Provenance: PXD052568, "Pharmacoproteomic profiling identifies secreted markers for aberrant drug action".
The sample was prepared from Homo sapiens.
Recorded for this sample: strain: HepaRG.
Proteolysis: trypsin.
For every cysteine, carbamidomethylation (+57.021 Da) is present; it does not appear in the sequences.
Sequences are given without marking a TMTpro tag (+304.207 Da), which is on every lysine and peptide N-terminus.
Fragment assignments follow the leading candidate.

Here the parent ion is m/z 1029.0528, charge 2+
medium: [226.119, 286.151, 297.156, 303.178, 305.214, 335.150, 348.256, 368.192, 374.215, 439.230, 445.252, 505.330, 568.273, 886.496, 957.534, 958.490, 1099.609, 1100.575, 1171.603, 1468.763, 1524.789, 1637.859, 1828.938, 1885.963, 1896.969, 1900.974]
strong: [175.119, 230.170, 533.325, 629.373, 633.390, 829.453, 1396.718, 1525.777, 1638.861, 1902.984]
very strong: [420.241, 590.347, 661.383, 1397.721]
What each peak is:
175.119  y(1) +R
303.178  y(2) +Q
374.215  y(3) +A
445.252  y(4) +A
629.373  y(6) +LA
829.453  y(8) +AE
958.490  y(9) +E
1100.575  y(11) +AA
1171.603  y(12) +A
1396.718  y(14) +PQ
1524.789  y(16) +GA
1637.859  y(17) +L
420.241  b(1) +D
533.325  b(2) +L
590.347  b(3) +G
661.383  b(4) +A
886.496  b(6) +PQ
957.534  b(7) +A
1099.609  b(9) +AA
286.151  y(2)-NH3
505.330  a(2)
633.390  a(4)
226.119  int. PQ
297.156  int. APQ
368.192  int. APQA
439.230  int. PQAAA
568.273  int. PQAAAE
305.214  tag ion
Plausible peptides: {"DLGAPQAAAEAELAAAQR": "confident"}
Modifications: only the fixed ones | Monoisotopic mass: 2056.0874 Da | Bond coverage: 13 of 17 | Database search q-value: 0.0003 | Protein: Laminin subunit alpha-5 (LAMA5, O15230) | Residues the ladder does not order: P5-Q6, A11-E12, L13-A14